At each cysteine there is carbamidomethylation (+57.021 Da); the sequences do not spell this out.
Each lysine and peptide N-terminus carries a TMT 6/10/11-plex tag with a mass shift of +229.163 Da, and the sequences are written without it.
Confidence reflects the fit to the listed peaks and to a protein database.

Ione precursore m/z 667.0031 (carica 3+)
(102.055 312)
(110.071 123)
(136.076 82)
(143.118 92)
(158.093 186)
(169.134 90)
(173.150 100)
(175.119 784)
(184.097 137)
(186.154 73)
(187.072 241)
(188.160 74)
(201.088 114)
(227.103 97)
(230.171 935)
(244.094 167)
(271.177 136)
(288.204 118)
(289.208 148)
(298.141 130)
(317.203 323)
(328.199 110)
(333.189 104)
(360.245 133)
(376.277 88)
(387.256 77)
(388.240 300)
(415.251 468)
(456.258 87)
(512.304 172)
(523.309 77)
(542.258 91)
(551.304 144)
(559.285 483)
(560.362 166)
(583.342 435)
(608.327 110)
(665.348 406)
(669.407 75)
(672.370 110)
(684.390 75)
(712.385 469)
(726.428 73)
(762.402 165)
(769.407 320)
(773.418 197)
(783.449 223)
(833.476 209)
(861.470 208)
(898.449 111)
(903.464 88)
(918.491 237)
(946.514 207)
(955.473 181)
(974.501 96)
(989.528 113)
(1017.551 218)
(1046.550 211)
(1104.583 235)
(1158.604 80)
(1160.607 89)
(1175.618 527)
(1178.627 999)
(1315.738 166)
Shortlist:
* GGAPAEGEGAAETLPEASR (0.99)
Formula: C80[13C]4H136N23[15N]O32 | Precursor mass error: +0.9 ppm | Backbone bonds with an ion: 12 of 18 | Protein: DNA (cytosine-5)-methyltransferase 3A (DNMT3A, Q9Y6K1) | Position in protein: 112-130 | Order taken from the database: G1-A3, A10-E12, P15-E16, A17-S18
Peak labels: y1 at 175.119; y3 at 333.189; y5 at 559.285; y6 at 672.370; y7 at 773.418; b3 at 415.251; b4 at 512.304; b5 at 583.342; b6 at 712.385; b7 at 769.407; b8 at 898.449; b9 at 955.473; y1-NH3 at 158.093; y5-NH3 at 542.258; a3 at 387.256; a6 at 684.390; internal GEG at 244.094; internal PAE at 298.141; E immonium at 102.055; whole tag at 230.171

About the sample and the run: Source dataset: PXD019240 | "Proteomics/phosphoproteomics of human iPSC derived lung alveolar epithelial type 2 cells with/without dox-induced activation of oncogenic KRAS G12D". Sample origin: Homo sapiens. Sample conditions: strain: iPSC line with NKX2-1 GFP and SFTPC tdTomato reporters; material: iPSC-derived alveolar epithelial type 2 cells; genotype: doxycycline-inducible KRAS G12D in AAVS1; extract: whole proteome; tmt mix: doxycycline vs vehicle. The protein sample was treated with trypsin for digestion. What were the spectra measured on? Q Exactive HF-X. Fragment m/z values are singly charged equivalents where a charge could be assigned, and as recorded otherwise.